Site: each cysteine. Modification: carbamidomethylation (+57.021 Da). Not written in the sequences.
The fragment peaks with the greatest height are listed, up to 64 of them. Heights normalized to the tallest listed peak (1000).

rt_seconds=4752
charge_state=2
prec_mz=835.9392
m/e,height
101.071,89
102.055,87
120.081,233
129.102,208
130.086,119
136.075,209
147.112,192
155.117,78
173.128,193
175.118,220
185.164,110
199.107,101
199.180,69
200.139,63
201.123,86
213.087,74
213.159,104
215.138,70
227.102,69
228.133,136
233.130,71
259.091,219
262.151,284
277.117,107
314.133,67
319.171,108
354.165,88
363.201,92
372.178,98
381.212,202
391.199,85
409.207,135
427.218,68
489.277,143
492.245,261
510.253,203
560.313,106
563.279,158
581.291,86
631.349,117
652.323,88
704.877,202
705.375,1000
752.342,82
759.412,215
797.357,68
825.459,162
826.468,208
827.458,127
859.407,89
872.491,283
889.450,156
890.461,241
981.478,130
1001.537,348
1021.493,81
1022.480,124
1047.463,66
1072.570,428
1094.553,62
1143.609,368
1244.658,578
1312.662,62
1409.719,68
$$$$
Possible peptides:
1) EPSITAAELQAAGLGSR, probability 99%
Modified residues: none
Calculated mass: 1669.8635 Da
Intensity explained: 45%
Cleavages seen: 14 of 16
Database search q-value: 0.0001
Measured neutral mass: 1669.864 Da
Order taken from the database: E1-P2, G13-L14
Matched peaks:
m/z 101.071: imm(Q)
m/z 102.055: a(1)
m/z 173.128: internal SI-CO
m/z 175.118: y(1)
m/z 199.107: a(2)
m/z 201.123: internal SI
m/z 215.138: internal IT
m/z 227.102: b(2)
m/z 228.133: internal GLG
m/z 262.151: y(2)
m/z 314.133: b(3)
m/z 319.171: y(3)
m/z 409.207: b(4)-H2O
m/z 427.218: b(4)
m/z 489.277: y(5)
m/z 510.253: b(5)-H2O
m/z 560.313: y(6)
m/z 581.291: b(6)-H2O
m/z 631.349: y(7)
m/z 652.323: b(7)-H2O
m/z 759.412: y(8)
m/z 872.491: y(9)
m/z 1001.537: y(10)
m/z 1072.570: y(11)
m/z 1143.609: y(12)
m/z 1244.658: y(13)
m/z 1409.719: b(15)

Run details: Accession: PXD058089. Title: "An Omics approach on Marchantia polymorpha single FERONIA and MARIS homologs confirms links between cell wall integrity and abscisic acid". The sample was sourced from Marchantia polymorpha. Sample conditions: run type: fraction series; material: thallus with rhizoids; pooled conditions: Tak-1, Tak-2, Mpfer-1, Mpmri-1; extract: strong cation exchange fractionation; fraction: SCX fraction 5. The digest was prepared with trypsin. Setup: Q Exactive Plus, HCD.